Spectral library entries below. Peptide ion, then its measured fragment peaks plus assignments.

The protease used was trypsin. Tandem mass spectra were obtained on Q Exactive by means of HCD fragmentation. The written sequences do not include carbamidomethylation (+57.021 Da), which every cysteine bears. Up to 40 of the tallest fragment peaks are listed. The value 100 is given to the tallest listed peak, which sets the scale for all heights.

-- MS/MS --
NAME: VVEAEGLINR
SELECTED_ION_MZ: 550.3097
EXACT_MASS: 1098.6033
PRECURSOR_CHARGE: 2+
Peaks
110.071 (58)
120.081 (10)
136.075 (37)
141.066 (18)
155.081 (36)
169.060 (10)
169.097 (13)
171.149 (100) <a2>
173.092 (89)
175.119 (34) <y1>
183.076 (10)
186.087 (16)
199.144 (43) <b2>
199.178 (11)
201.087 (74)
223.155 (10)
229.117 (11)
249.625 (18)
251.150 (13)
272.127 (11)
283.140 (18)
361.182 (27)
391.244 (14)
402.245 (15) <y3>
419.240 (15)
498.241 (45)
572.351 (43) <y5>
611.325 (34)
699.859 (12)
701.392 (27) <y6>
759.381 (10)
772.430 (45) <y7>
774.387 (57)
883.461 (14) <y8-18>
887.471 (21)
901.472 (80) <y8>
930.482 (14)
958.506 (21)
1029.546 (10)
1116.580 (13)
Estimated confidence: confident

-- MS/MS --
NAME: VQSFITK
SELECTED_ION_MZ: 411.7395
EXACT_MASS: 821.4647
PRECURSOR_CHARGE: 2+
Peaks
117.102 (69)
120.081 (100) <immonium F>
129.066 (10)
129.102 (46) <y1-18>
130.086 (18) <y1-17>
147.113 (40) <y1>
175.119 (26)
187.143 (7) <int(IT-28)>
194.081 (23)
197.129 (32) <int(IT-18)>
200.139 (7) <a2>
207.112 (21) <int(SF-28)>
211.107 (31) <b2-17>
215.138 (17) <int(IT)>
216.098 (11) <int(QS)>
217.096 (8) <int(SF-18)>
228.134 (30) <b2>
230.149 (21) <y2-18>
233.164 (8)
235.107 (59) <int(SF)>
248.160 (98) <y2>
262.141 (9)
333.175 (8)
345.155 (9) <int(QSF-18)>
348.190 (14) <int(SFI)>
353.200 (13) <y6-18^2>
361.244 (28) <y3>
363.168 (20) <int(QSF)>
431.227 (16)
449.239 (10) <int(SFIT)>
458.237 (7)
508.311 (11) <y4>
560.279 (11)
595.343 (77) <y5>
598.328 (12)
675.326 (10)
688.366 (7)
705.396 (15) <y6-18>
706.378 (51) <y6-17>
723.400 (26) <y6>
Estimated confidence: confident

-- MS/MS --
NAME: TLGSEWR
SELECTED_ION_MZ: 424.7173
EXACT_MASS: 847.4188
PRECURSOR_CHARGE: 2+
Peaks
112.087 (2) <immonium R-17>
142.123 (3)
143.118 (6) <int(LG-28)>
149.023 (3)
157.097 (2)
158.092 (3) <y1-17>
159.091 (6) <immonium W>
169.133 (1)
171.113 (2) <int(LG)>
175.119 (11) <y1>
185.092 (1)
187.144 (100) <a2>
208.488 (2)
215.117 (1)
215.139 (9) <b2>
221.960 (5)
239.000 (1)
239.970 (2)
256.093 (2) <int(GSE-18)>
262.150 (4)
266.958 (1)
267.033 (1)
274.104 (1) <int(GSE)>
278.023 (3)
296.034 (1)
301.866 (2)
327.147 (1)
344.172 (6) <y2-17>
361.197 (22) <y2>
361.246 (1)
460.178 (1) <int(GSEW)>
490.248 (2)
577.270 (6) <y4>
592.306 (1)
616.281 (4) <y5-18>
617.265 (4) <y5-17>
634.293 (80) <y5>
663.349 (2)
747.378 (6) <y6>
Estimated confidence: confident